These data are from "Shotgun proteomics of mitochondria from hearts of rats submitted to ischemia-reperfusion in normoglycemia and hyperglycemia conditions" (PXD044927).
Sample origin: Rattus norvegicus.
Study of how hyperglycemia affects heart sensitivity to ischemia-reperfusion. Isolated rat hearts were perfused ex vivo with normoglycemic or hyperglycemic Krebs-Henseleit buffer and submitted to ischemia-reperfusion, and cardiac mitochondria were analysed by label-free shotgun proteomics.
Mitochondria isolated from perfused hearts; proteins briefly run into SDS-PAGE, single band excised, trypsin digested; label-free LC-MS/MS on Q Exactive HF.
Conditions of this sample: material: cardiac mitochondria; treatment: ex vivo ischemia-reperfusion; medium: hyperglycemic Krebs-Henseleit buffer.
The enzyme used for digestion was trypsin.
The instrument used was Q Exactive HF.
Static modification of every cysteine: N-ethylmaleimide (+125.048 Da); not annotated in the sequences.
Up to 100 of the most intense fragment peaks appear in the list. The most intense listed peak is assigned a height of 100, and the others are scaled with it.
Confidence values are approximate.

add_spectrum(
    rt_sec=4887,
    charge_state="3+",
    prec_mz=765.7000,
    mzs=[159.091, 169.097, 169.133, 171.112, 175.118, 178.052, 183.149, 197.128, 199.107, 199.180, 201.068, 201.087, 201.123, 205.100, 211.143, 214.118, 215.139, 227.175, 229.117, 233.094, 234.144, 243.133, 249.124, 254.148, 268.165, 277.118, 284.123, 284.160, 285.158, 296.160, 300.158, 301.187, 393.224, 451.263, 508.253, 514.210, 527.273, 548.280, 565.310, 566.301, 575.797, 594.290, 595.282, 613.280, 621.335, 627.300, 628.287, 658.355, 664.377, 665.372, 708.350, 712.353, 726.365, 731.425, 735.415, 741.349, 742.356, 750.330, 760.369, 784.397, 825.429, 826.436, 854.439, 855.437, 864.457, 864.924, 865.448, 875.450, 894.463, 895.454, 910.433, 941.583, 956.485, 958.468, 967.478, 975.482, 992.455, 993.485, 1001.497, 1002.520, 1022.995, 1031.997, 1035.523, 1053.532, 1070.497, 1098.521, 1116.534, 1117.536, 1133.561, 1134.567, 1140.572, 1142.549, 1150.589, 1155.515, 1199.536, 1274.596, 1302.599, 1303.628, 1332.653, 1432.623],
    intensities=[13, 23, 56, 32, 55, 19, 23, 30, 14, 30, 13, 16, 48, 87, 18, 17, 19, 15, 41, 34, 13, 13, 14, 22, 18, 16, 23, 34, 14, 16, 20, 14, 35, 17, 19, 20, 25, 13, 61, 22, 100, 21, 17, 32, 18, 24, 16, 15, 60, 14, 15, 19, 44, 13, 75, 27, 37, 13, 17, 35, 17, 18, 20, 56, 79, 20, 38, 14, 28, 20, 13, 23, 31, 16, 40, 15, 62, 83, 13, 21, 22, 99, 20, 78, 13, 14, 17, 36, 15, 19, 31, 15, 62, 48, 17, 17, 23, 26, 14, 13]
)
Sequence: TMETMRIEYFEEAVNYLR
Conf.: 99%
Other candidates: none in contention
Elemental formula: C101H155N25O32S2 | Theoretical neutral mass: 2294.0711 Da | Mass error: +3.1 ppm | Explained intensity: 32% | Backbone bonds with an ion: 12 of 17 | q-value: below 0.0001 | Measured neutral mass: 2294.078 Da | Stretches of unproven order: T1-M2, T4-R6, I7-E8, Y16-L17
Assignments: {"175.118": "y1", "205.100": "a2", "233.094": "b2", "285.158": "internal AVN", "451.263": "y3", "548.280": "y4-NH3", "565.310": "y4", "664.377": "y5", "735.415": "y6", "750.330": "b6", "864.457": "y7", "958.468": "y15-H2O++", "967.478": "y15++", "975.482": "y8-H2O", "992.455": "b8", "1022.995": "y16-H2O++", "1031.997": "y16++", "1140.572": "y9", "1155.515": "b9", "1274.596": "a10", "1302.599": "b10", "1303.628": "y10"}